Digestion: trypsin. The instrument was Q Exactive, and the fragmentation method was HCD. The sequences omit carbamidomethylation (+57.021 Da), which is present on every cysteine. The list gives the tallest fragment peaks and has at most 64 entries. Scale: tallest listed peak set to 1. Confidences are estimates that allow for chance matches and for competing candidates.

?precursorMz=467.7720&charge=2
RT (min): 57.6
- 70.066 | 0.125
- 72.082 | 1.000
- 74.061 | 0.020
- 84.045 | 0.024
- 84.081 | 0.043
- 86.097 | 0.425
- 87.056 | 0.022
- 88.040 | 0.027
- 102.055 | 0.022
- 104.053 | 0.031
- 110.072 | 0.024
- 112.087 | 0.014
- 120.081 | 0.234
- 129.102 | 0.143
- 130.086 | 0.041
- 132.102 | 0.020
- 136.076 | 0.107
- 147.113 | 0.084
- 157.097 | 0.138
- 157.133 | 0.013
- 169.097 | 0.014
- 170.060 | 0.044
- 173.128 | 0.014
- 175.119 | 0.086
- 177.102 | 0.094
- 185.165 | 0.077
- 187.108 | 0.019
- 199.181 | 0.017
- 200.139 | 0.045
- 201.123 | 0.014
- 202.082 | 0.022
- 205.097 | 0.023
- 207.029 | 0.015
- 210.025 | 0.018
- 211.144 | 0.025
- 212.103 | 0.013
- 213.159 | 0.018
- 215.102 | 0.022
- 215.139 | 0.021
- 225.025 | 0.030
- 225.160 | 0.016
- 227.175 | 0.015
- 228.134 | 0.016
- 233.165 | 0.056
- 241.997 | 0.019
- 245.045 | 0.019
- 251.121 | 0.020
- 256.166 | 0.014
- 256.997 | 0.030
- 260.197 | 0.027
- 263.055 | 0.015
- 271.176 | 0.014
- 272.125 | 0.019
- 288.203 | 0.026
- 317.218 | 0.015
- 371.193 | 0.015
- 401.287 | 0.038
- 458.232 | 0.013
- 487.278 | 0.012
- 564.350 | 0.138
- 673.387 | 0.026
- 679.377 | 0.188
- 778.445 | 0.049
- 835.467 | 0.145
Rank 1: VGVDYLLR
Estimated probability: 0.99
PTMs: none
Precursor mass error: +1.2 ppm
Matched intensity: 64%
Bonds covered: 7 of 7
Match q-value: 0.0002
Labelled peaks:
- 70.066 | 0.125 = ?
- 72.082 | 1.000 = Imm-V
- 74.061 | 0.020 = ?
- 84.045 | 0.024 = ?
- 84.081 | 0.043 = ?
- 86.097 | 0.425 = Imm-L/I
- 87.056 | 0.022 = ?
- 88.040 | 0.027 = Imm-D
- 102.055 | 0.022 = ?
- 104.053 | 0.031 = ?
- 110.072 | 0.024 = ?
- 112.087 | 0.014 = Imm-R-NH3
- 120.081 | 0.234 = ?
- 129.102 | 0.143 = a2
- 130.086 | 0.041 = ?
- 132.102 | 0.020 = ?
- 136.076 | 0.107 = Imm-Y
- 147.113 | 0.084 = ?
- 157.097 | 0.138 = b2
- 157.133 | 0.013 = ?
- 169.097 | 0.014 = ?
- 170.060 | 0.044 = ?
- 173.128 | 0.014 = ?
- 175.119 | 0.086 = y1
- 177.102 | 0.094 = ?
- 185.165 | 0.077 = ?
- 187.108 | 0.019 = int(VD-CO)
- 199.181 | 0.017 = int(LL-CO)
- 200.139 | 0.045 = ?
- 201.123 | 0.014 = ?
- 202.082 | 0.022 = ?
- 205.097 | 0.023 = ?
- 207.029 | 0.015 = ?
- 210.025 | 0.018 = ?
- 211.144 | 0.025 = ?
- 212.103 | 0.013 = ?
- 213.159 | 0.018 = ?
- 215.102 | 0.022 = int(VD)
- 215.139 | 0.021 = ?
- 225.025 | 0.030 = ?
- 225.160 | 0.016 = ?
- 227.175 | 0.015 = int(LL)
- 228.134 | 0.016 = ?
- 233.165 | 0.056 = ?
- 241.997 | 0.019 = ?
- 245.045 | 0.019 = ?
- 251.121 | 0.020 = ?
- 256.166 | 0.014 = b3
- 256.997 | 0.030 = ?
- 260.197 | 0.027 = ?
- 263.055 | 0.015 = ?
- 271.176 | 0.014 = y2-NH3
- 272.125 | 0.019 = int(GVD)
- 288.203 | 0.026 = y2
- 317.218 | 0.015 = ?
- 371.193 | 0.015 = b4
- 401.287 | 0.038 = y3
- 458.232 | 0.013 = ?
- 487.278 | 0.012 = ?
- 564.350 | 0.138 = y4
- 673.387 | 0.026 = ?
- 679.377 | 0.188 = y5
- 778.445 | 0.049 = y6
- 835.467 | 0.145 = y7